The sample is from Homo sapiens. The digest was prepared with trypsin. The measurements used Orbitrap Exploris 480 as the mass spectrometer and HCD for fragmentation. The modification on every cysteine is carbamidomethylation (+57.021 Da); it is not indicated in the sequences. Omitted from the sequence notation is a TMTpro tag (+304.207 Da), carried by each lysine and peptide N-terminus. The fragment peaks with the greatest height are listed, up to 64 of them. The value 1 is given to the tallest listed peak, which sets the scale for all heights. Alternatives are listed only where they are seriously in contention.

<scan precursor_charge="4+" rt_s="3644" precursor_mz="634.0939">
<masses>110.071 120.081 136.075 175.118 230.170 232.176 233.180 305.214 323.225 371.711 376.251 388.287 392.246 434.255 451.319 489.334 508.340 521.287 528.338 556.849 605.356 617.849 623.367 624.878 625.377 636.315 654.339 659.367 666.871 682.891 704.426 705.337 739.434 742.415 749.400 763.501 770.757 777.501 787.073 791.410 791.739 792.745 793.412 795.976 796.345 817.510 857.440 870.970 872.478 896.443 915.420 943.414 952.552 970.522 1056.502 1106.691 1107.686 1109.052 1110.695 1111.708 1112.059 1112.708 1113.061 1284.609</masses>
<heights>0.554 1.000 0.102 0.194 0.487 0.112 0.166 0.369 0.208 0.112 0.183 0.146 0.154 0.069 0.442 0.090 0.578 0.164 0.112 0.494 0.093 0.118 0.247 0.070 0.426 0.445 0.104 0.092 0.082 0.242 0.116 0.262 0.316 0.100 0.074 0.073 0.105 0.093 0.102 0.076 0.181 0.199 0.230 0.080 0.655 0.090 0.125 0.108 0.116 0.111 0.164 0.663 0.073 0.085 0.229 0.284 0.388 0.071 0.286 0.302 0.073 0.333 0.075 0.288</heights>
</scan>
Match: SEDCFILDHGKDGK
Posterior probability: 99%
Molecular formula: C92[13C]21H180N22[15N]6O34S; Calculated monoisotopic mass: 2532.3464 Da; Mass error: +0.0 ppm; Cleavages seen: 13 of 13; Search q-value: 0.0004; Measured neutral mass: 2532.346 Da; Residues whose order the peaks leave open: none
Annotation: 120.08 -> immonium F, 943.41 -> b5+, 796.35 -> b4+, 508.34 -> y2+, 110.07 -> immonium H, 556.85 -> y5++, 636.32 -> b3+, 451.32 -> y1+, 625.38 -> y6++, 305.21 -> tag ion, 739.43 -> y8++, 1284.61 -> b8+, 623.37 -> y3+, 682.89 -> y7++, 1056.50 -> b6+, 915.42 -> a5+, 521.29 -> b2+, 392.25 -> b1+, 528.34 -> y4++, 742.42 -> int DHGK, 605.36 -> y3-H2O+, 795.98 -> y9++